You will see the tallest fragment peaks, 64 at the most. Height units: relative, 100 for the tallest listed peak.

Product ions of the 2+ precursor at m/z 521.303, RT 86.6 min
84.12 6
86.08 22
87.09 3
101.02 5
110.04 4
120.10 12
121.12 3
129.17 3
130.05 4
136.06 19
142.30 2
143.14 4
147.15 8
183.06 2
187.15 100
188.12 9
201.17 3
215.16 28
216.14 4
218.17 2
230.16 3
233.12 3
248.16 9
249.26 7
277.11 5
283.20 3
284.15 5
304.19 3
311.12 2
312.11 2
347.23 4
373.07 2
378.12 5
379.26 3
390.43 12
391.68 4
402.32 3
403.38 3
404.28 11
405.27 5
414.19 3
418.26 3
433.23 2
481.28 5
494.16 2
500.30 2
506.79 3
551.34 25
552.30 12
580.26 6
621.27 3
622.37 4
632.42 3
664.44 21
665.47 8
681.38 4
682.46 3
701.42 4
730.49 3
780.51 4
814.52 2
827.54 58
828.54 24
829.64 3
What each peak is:
147.15	y1 +K
248.16	y2 +T
347.23	y3 +V
404.28	y4 +G
551.34	y5 +F
664.44	y6 +L
827.54	y7 +Y
215.16	b2 +TL
129.17	y1-H2O
230.16	y2-H2O
187.15	a2
86.08	imm L/I
120.10	imm F
136.06	imm Y
552.30	y5+i
665.47	y6+i
828.54	y7+i
Possible sequences:
1. TLYLFGVTK (prob. 0.99)
Formula: C51H80N10O13 | Monoisotopic mass: 1040.5906 Da | Intensity explained: 67% | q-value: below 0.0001 | Observed mass: 1040.591 Da | Residues the ladder does not order: T1-L2

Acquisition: The sample analysed here came from Homo sapiens. Peptides were generated by digestion with trypsin. Data were collected with HCD fragmentation on Orbitrap Eclipse. The fragment scans are low resolution (about ±0.5 m/z).